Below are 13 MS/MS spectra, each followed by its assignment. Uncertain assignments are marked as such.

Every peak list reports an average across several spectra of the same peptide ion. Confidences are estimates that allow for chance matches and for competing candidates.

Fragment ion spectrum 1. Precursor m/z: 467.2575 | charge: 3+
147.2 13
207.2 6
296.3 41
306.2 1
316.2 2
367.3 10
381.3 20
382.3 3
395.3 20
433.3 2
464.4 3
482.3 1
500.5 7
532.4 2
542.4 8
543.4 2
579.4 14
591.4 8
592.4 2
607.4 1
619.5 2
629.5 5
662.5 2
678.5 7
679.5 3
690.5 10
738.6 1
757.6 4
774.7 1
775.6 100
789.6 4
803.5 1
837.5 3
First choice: ETVASHPVVVFSK
Est. probability: 99%
Matched peaks: 147.2 y1, 381.3 y3, 579.4 y5, 678.5 y6, 775.6 y7, 500.5 y9(2+), 757.6 y7-H2O, 382.3 y3 M+1, 679.5 y6 M+1

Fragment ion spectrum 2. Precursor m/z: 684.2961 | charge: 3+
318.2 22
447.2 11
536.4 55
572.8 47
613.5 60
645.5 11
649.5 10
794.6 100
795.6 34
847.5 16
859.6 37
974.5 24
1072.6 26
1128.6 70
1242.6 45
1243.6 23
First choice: DDSQEAYNGPEHIYQER
Est. probability: 90%
Matched peaks: 974.5 y7, 536.4 y8(2+), 1128.6 y9, 1242.6 y10, 318.2 b3, 794.6 y13-H2O(2+), 1243.6 y10 M+1

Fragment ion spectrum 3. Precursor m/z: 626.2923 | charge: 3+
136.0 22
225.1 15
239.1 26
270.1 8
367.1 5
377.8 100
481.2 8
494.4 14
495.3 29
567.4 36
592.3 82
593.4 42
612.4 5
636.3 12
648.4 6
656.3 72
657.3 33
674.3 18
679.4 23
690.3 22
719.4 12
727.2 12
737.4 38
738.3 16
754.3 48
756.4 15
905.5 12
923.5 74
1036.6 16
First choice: AATSVHSTPALSPM[+15.9949]AS[+79.9663]PR
Est. probability: 85%
Matched peaks: 657.3 y5, 754.3 y6, 377.8 y6(2+), 612.4 y11(2+), 567.4 b6, 923.5 b10, 1036.6 b11, 636.3 b7-H2O, 737.4 b8-H2O, 905.5 b10-H2O, 738.3 b8-H2O M+1

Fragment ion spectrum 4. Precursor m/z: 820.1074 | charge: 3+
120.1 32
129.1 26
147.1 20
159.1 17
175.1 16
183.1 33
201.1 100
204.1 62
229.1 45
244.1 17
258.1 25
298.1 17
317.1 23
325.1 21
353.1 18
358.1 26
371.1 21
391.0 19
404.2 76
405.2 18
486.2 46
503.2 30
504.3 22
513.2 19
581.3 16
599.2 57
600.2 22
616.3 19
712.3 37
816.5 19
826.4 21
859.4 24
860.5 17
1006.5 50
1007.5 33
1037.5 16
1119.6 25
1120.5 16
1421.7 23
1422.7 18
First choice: DIEQLLNPISSQ[+0.9840]LFDQLVSIGK
Est. probability: 40%
Next best: DIEQLLNPISSQLFDQ[+0.9840]LVSIGK - 35%; DIEQLLN[+0.9840]PISSQLFDQLVSIGK - 25%
The peaks do not settle the modification site.
Matched peaks (best match): 147.1 y1, 204.1 y2, 317.1 y3, 159.1 y3(2+), 404.2 y4, 503.2 y5, 616.3 y6, 859.4 y8, 1006.5 y9, 1119.6 y10, 229.1 b2, 358.1 b3, 486.2 b4, 599.2 b5, 712.3 b6, 826.4 b7, 129.1 y1-H2O, 581.3 b5-H2O, 201.1 a2, 120.1 Imm-F, 405.2 y4 M+1, 600.2 b5 M+1, 860.5 y8 M+1, 1007.5 y9 M+1, 1120.5 y10 M+1

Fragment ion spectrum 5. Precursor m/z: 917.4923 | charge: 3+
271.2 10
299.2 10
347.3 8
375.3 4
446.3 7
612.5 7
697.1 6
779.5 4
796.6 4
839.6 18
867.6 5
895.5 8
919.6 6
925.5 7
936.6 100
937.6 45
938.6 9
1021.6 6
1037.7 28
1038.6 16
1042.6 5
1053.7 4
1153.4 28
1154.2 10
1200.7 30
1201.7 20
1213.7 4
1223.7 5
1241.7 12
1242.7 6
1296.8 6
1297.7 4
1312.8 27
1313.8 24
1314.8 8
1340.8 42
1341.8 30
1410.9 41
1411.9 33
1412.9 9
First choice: AGAVFPQRPESTVPIYTPPQTQPLR
Est. probability: 90%
Matched peaks: 839.6 y7, 936.6 y8, 1037.7 y9, 1200.7 y10, 1313.8 y11, 1410.9 y12, 1153.4 y20(2+), 299.2 b4, 446.3 b5, 1053.7 b10, 1241.7 b12, 1340.8 b13, 919.6 y8-NH3, 1296.8 y11-NH3, 697.1 y12-H2O(2+), 612.5 b12-H2O(2+), 1312.8 a13, 271.2 y2-NH3 or a4, 937.6 y8 M+1, 1038.6 y9 M+1, 1201.7 y10 M+1, 1242.7 b12 M+1, 1297.7 y11-NH3 M+1, 1314.8 y11 M+1, 1341.8 b13 M+1, 1411.9 y12 M+1

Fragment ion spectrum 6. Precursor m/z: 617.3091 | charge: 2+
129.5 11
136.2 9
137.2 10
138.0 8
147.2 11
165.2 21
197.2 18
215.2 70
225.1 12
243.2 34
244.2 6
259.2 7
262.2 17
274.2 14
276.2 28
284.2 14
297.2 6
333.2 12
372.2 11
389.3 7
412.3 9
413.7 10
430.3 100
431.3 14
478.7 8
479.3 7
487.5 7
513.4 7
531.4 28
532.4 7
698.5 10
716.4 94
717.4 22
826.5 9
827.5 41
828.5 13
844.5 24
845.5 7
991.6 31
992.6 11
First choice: ELFQGQTPADK
Est. probability: 99%
Matched peaks: 147.2 y1, 262.2 y2, 333.2 y3, 430.3 y4, 531.4 y5, 716.4 y7, 844.5 y8, 991.6 y9, 243.2 b2, 412.3 y4-H2O, 513.4 y5-H2O, 698.5 y7-H2O, 826.5 y8-H2O, 827.5 y8-NH3, 487.5 y9-H2O(2+), 225.1 b2-H2O, 372.2 b3-H2O, 215.2 a2, 431.3 y4 M+1, 532.4 y5 M+1, 717.4 y7 M+1, 828.5 y8-NH3 M+1, 845.5 y8 M+1, 992.6 y9 M+1

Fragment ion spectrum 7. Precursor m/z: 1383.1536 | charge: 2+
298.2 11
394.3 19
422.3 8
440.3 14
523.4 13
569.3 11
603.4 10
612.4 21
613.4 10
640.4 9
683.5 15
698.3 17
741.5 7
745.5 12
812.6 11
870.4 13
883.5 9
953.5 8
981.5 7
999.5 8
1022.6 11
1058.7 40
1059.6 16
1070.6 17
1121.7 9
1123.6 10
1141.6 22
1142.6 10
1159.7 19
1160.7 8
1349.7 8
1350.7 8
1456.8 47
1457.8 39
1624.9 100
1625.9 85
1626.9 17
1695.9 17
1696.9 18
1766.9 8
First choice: EEAEPAAATEAAPAPAETPSEAAVVEEK
Est. probability: 90%
Matched peaks: 603.4 y5, 745.5 y7, 1058.7 y10, 1159.7 y11, 1456.8 y14, 1624.9 y16, 1695.9 y17, 1766.9 y18, 698.3 b7, 870.4 b9, 999.5 b10, 1070.6 b11, 1141.6 b12, 981.5 b10-H2O, 1123.6 b12-H2O, 741.5 a8, 1059.6 y10 M+1, 1160.7 y11 M+1, 1457.8 y14 M+1, 1625.9 y16 M+1, 1696.9 y17 M+1

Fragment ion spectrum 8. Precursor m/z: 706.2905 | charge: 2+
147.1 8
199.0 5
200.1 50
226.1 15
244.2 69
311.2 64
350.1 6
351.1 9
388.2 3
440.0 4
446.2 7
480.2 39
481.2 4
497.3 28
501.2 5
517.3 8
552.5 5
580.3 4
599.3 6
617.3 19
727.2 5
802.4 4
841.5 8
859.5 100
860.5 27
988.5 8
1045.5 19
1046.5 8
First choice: AS[+79.9663]QGEPSASASDPK
Est. probability: 99%
Matched peaks: 147.1 y1, 244.2 y2, 446.2 y4, 517.3 y5, 859.5 y9, 988.5 y10, 1045.5 y11, 226.1 y2-H2O, 841.5 y9-H2O, 350.1 b3-NH3, 552.5 b6-H3PO4, 860.5 y9 M+1, 1046.5 y11 M+1

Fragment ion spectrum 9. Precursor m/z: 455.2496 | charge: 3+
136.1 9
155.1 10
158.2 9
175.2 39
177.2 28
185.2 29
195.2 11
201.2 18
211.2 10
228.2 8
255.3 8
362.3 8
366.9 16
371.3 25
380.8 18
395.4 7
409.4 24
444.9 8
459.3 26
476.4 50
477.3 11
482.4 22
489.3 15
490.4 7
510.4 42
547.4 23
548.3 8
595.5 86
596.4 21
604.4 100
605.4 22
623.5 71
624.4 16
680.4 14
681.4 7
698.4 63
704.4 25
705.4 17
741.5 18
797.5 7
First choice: ARGPGALHGAPGFR
Est. probability: 99%
Matched peaks: 175.2 y1, 476.4 y4, 547.4 y5, 604.4 y6, 741.5 y7, 371.3 y7(2+), 228.2 b2, 510.4 b6, 623.5 b7, 380.8 b8(2+), 409.4 b9(2+), 444.9 b10(2+), 595.5 b13(2+), 158.2 y1-NH3, 459.3 y4-NH3, 211.2 b2-NH3, 482.4 a6, 477.3 y4 M+1, 548.3 y5 M+1, 605.4 y6 M+1, 624.4 b7 M+1

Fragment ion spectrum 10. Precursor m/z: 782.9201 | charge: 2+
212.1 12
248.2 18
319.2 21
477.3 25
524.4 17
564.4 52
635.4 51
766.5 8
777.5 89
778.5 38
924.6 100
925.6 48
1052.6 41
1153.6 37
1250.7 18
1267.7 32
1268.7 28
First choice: ALLNTQFAAASGTATK
Est. probability: 99%
Matched peaks: 248.2 y2, 319.2 y3, 477.3 y5, 564.4 y6, 635.4 y7, 777.5 y9, 924.6 y10, 1052.6 y11, 1153.6 y12, 1267.7 y13, 1250.7 y13-NH3, 778.5 y9 M+1, 925.6 y10 M+1, 1268.7 y13 M+1

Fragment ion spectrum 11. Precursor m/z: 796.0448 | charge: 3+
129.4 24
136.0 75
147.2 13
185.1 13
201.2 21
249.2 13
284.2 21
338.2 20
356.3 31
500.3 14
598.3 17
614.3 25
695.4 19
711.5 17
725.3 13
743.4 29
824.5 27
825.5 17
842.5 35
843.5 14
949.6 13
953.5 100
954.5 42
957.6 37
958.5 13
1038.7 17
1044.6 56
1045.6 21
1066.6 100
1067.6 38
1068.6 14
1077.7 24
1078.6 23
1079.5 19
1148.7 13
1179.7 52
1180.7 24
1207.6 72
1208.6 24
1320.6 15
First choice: AFHPEIEELIYSDVENSEHK
Est. probability: 99%
Matched peaks: 147.2 y1, 284.2 y2, 500.3 y4, 614.3 y5, 743.4 y6, 842.5 y7, 957.6 y8, 1044.6 y9, 1207.6 y10, 1320.6 y11, 356.3 b3, 695.4 b6, 824.5 b7, 953.5 b8, 1066.6 b9, 1179.7 b10, 725.3 y6-H2O, 201.2 b2-H2O, 338.2 b3-H2O, 1038.7 a9, 136.0 Imm-Y, 843.5 y7 M+1, 954.5 b8 M+1, 958.5 y8 M+1, 1045.6 y9 M+1, 1067.6 b9 M+1, 1180.7 b10 M+1, 1208.6 y10 M+1

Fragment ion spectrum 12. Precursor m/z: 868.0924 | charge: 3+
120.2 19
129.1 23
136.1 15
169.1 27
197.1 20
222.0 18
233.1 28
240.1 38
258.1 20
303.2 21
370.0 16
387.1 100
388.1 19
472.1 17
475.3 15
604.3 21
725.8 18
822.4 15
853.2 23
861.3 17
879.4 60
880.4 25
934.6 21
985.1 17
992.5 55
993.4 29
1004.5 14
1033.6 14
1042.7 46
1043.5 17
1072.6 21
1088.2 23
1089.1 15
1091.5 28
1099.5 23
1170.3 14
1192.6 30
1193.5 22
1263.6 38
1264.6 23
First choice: EQM[+15.9949]IDTYLN[+0.9840]TLATVLGSMEEAKK
Est. probability: 90%
Next best: EQ[+0.9840]M[+15.9949]IDTYLNTLATVLGSMEEAKK - 5%
The peaks do not settle the modification site.
Matched peaks (best match): 475.3 y4, 604.3 y5, 303.2 y5(2+), 822.4 y7, 879.4 y8, 992.5 y9, 1091.5 y10, 1192.6 y11, 1263.6 y12, 1042.7 y19(2+), 1099.5 y20(2+), 258.1 b2, 934.6 b17(2+), 861.3 y8-H2O, 240.1 b2-H2O, 387.1 b3-H2O, 853.2 y16(2+) or b15-H2O(2+), 136.1 Imm-Y, 880.4 y8 M+1, 1193.5 y11 M+1, 1264.6 y12 M+1

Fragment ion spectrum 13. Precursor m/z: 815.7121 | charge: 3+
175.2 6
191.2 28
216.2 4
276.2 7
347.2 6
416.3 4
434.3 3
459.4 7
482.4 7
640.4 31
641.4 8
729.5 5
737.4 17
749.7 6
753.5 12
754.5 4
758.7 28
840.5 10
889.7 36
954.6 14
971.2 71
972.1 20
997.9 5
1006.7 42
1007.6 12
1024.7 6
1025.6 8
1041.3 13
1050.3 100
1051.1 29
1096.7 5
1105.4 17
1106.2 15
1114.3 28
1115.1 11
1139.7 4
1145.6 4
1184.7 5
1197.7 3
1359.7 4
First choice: AFQSAYFDRYGGGANSLASGYSR
Est. probability: 99%
Matched peaks: 175.2 y1, 482.4 y4, 640.4 y6, 753.5 y7, 840.5 y8, 954.6 y9, 1025.6 y10, 1139.7 y12, 1359.7 y14, 758.7 y15(2+), 889.7 y17(2+), 971.2 y18(2+), 1006.7 y19(2+), 1050.3 y20(2+), 1114.3 y21(2+), 347.2 b3, 434.3 b4, 1041.3 y20-H2O(2+), 416.3 b4-H2O, 191.2 a2, 737.4 b14-H2O(2+) or y21-H2O(3+), 1105.4 y21-H2O(2+) or y21-NH3(2+), 641.4 y6 M+1, 754.5 y7 M+1

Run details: Material from Zea mays was analysed. Ions fragmented via HCD. Fragments were measured at unit resolution, so match them within 0.5 m/z.